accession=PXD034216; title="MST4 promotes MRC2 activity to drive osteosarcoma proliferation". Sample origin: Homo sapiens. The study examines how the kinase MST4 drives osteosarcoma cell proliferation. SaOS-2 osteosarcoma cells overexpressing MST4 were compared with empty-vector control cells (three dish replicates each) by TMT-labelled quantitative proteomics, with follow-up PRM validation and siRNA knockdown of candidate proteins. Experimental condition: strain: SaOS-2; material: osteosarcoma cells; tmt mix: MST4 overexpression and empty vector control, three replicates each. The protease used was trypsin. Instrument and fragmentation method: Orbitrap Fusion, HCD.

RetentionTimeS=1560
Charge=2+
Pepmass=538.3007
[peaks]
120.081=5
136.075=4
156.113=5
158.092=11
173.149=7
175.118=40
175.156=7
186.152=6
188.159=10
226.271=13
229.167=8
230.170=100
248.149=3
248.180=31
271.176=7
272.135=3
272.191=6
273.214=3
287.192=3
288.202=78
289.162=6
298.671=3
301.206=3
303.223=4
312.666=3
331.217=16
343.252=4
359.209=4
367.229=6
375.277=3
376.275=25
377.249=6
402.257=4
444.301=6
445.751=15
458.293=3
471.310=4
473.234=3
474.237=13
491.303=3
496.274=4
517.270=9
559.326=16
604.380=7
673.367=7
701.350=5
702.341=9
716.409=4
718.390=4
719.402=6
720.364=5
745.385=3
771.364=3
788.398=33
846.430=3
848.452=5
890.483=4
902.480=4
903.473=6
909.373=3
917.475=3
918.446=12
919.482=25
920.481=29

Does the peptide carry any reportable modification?
Yes, list a TMT 6/10/11-plex tag on the N-terminus.

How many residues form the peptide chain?
7 amino acid residues.

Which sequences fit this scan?
(+229.16)-TIDNDLR (98%)

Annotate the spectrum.
y1-NH3 = 158.092 | y1 = 175.118 | whole tag = 230.170 | y2-NH3 = 271.176 | y2 = 288.202 | a1 = 303.223 | b1 = 331.217 | b2 = 444.301 | y4 = 517.270 | b3 = 559.326 | b4 = 673.367 | y6 = 745.385 | b5-NH3 = 771.364 | b5 = 788.398

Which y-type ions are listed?
y1, y2, y4 and y6.

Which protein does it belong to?
Sentrin-specific protease 7 (SENP7, Q9BQF6), residues 898 to 904.